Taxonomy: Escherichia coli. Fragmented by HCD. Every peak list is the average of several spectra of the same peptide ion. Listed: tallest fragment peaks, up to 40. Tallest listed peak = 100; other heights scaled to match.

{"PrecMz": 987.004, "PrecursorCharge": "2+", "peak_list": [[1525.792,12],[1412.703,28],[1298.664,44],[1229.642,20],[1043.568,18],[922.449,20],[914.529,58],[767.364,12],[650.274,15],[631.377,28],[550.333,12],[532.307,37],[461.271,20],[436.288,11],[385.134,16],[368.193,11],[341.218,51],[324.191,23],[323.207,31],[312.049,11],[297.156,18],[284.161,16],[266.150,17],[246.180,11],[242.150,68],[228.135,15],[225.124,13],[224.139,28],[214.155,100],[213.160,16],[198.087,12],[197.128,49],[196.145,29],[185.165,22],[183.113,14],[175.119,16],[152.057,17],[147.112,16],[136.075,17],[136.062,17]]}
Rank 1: QIVL(+15.99)NC(+57.02)GEEPSVVANTVK [99%]
PTMs: oxidation on L4 and carbamidomethylation on C6; Explained intensity: 60%; Source protein: Chaperonin GroEL (groEL, P0A6F5); Protein positions: 453-470; Organism: Escherichia coli; Residues whose order the peaks leave open: Q1-I2, L4-C6, G7-E8, P10-V12, N15-T16
Ions assigned: 147.11 [y1] | 185.17 [int IV-CO] | 213.16 [int IV] | 214.16 [a2] | 224.14 [b2-H2O] | 225.12 [b2-NH3] | 242.15 [b2] | 246.18 [y2] | 266.15 [int PSV-H2O] | 284.16 [int PSV] | 323.21 [b3-H2O] | 324.19 [b3-NH3] | 341.22 [b3] | 461.27 [y4] | 532.31 [y5] | 631.38 [y6] | 914.53 [y9] | 1043.57 [y10] | 1229.64 [y12]